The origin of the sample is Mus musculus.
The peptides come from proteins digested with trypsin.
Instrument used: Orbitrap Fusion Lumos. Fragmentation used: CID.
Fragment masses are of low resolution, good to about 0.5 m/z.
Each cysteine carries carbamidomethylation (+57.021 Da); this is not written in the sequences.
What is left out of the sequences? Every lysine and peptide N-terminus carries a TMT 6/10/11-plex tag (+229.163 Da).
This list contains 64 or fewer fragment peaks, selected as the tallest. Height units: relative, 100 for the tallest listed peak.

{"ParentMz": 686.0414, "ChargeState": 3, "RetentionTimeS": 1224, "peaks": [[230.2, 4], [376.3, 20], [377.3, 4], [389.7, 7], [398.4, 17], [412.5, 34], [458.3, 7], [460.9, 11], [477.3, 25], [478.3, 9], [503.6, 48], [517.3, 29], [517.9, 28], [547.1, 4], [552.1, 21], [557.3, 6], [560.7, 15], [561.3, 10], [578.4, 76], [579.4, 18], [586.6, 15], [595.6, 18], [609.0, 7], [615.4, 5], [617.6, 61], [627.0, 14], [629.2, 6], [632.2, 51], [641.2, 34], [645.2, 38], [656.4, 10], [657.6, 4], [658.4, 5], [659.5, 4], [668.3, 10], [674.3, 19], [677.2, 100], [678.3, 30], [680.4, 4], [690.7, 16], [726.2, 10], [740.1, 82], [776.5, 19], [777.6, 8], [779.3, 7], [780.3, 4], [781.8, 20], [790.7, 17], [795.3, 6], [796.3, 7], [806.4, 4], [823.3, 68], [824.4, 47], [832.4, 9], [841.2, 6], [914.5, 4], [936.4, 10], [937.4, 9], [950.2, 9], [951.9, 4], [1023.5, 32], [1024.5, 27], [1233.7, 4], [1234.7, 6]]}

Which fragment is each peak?
b12++	740.1
y3	578.4
b6	823.3
y9++	617.6
b6 iso1	824.4
b6++	412.5
b10++	641.2
y7	1023.5
b8++	517.3
y2	477.3
y1	376.3
y5	776.5
y3 iso1	579.4
b13++ or y13-H2O++	790.7
b11++	690.7
b9++	560.7
b7++	460.9
b5-H2O	668.3
y6	936.4
y2 iso1	478.3
b14-NH3++ or b14-H2O++	832.4
y5 iso1	777.6
b2	458.3
b4	629.2
a5	658.4
y9	1233.7
y1 iso1	377.3
b6-NH3	806.4

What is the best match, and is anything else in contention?
PMGNGHPISCVVTTK
Certainty: very strong, 99%
Next best: nothing close

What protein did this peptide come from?
Ethanolamine-phosphate phospho-lyase (Etnppl, Q8BWU8), residues 279 to 293.

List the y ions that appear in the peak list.
y1, y2, y3, y5, y6, y7 and y9.

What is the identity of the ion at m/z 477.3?
m/z 477.3, ion y2, the last 2 residues (TK), charge 1+.

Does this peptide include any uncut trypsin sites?
The peptide contains none.